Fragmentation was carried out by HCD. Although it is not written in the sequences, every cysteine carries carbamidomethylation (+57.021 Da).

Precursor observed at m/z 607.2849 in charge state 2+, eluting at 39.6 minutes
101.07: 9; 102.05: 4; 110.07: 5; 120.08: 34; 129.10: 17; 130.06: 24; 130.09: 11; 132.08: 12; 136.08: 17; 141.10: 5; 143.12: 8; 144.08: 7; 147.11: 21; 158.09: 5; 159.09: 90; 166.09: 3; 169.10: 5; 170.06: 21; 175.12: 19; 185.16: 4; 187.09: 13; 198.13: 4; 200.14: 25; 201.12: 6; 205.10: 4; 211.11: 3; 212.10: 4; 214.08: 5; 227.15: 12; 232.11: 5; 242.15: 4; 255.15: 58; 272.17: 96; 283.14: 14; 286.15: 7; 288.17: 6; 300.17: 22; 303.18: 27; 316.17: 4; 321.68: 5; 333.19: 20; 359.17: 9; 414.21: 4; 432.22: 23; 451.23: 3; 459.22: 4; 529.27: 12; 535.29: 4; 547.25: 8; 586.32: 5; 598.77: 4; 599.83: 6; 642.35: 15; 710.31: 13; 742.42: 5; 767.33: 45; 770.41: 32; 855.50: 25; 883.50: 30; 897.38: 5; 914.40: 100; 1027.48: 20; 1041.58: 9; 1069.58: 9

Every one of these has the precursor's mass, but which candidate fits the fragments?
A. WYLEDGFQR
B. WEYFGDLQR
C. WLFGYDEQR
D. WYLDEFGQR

Answer: C, WLFGYDEQR. b and y ions matched in the spectrum: 3 for A, 3 for B, 9 for C and 3 for D.

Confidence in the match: confident
Matched peaks: [(914.40, "y7"), (272.17, "a2"), (159.09, "W immonium"), (767.33, "y6"), (120.08, "F immonium"), (303.18, "y2"), (432.22, "y3"), (300.17, "b2"), (1027.48, "y8"), (175.12, "y1"), (136.08, "Y immonium"), (710.31, "y5"), (101.07, "Q immonium"), (547.25, "y4"), (286.15, "y2-NH3"), (897.38, "y7-NH3"), (158.09, "y1-NH3"), (414.21, "y3-H2O"), (598.77, "p-NH3^2"), (205.10, "int(FG)"), (102.05, "E immonium")]